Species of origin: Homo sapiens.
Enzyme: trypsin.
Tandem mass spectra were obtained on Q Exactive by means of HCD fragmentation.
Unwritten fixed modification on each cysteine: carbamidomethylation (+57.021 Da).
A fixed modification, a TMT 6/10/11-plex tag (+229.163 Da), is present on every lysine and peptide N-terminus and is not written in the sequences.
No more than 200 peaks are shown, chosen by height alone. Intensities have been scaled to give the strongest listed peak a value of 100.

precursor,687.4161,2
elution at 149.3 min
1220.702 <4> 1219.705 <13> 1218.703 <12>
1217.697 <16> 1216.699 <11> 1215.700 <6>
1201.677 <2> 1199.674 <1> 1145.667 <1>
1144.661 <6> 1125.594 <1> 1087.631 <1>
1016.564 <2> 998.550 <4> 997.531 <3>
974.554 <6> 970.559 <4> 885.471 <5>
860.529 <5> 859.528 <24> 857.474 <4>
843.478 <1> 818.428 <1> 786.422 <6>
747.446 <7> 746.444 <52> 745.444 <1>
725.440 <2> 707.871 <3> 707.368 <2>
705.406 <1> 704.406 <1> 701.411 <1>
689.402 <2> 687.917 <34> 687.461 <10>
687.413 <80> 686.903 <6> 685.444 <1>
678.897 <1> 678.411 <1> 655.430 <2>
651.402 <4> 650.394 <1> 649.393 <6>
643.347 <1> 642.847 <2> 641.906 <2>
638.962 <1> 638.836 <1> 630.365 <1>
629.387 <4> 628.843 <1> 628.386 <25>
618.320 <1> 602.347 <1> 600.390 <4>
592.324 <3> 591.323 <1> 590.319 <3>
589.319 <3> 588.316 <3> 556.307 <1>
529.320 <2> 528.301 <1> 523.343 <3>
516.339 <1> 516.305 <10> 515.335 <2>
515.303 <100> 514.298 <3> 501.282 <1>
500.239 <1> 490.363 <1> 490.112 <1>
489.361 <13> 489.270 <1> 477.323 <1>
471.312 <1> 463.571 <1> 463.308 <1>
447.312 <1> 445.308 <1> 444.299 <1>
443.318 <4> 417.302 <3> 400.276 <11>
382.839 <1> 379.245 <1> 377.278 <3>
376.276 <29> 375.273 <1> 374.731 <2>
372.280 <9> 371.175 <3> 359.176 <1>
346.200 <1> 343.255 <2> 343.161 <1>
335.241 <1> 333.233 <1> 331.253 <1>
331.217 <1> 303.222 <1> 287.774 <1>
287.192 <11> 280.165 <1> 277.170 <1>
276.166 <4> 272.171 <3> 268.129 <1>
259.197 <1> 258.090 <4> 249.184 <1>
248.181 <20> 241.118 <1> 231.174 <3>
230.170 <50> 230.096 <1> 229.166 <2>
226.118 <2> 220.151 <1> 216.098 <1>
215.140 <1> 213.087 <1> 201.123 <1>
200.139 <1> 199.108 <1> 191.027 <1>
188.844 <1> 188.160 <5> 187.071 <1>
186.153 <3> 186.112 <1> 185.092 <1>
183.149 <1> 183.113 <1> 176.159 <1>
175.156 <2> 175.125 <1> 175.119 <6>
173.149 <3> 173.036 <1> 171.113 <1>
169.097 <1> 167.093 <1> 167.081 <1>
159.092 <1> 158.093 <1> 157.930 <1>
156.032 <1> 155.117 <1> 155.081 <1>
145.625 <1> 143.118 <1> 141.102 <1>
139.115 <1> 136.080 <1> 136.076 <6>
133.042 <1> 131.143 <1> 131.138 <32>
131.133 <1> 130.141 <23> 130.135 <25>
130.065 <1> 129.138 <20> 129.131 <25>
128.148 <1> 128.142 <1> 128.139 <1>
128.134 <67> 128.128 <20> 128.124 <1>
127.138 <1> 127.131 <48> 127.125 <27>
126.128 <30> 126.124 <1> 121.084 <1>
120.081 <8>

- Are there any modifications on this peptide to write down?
  No modifications to list.

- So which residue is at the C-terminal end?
  The residue is lysine (K).

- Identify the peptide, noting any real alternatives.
  GLDLPCLK - 0.99

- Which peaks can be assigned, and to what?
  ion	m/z
reporter ion	126.124
reporter ion	126.128
reporter ion	127.125
reporter ion	127.131
reporter ion	127.138
reporter ion	128.124
reporter ion	128.128
reporter ion	128.134
reporter ion	128.139
reporter ion	128.142
reporter ion	129.131
reporter ion	129.138
reporter ion	130.135
reporter ion	130.141
reporter ion	131.133
reporter ion	131.138
reporter ion	131.143
immonium C(cam)	133.042
PC-CO internal	230.096
whole tag	230.170
whole tag M+1	231.174
PC internal	258.090
a1	259.197
b1	287.192
LPC internal	371.175
a2	372.280
y1	376.276
y1 M+1	377.278
b2	400.276
y2	489.361
y2 M+1	490.363
b3	515.303
b3 M+1	516.305
a4	600.390
b4	628.386
b4 M+1	629.387
y3	649.393
y3 M+1	650.394
prec-H2O++	678.411
prec-NH3++	678.897
prec++	687.413
prec++ M+1	687.917
b5	725.440
y4	746.444
y4 M+1	747.446
a6	857.474
y5	859.528
y5 M+1	860.529
b6	885.471
a7	970.559
y6	974.554
b7	998.550
y7	1087.631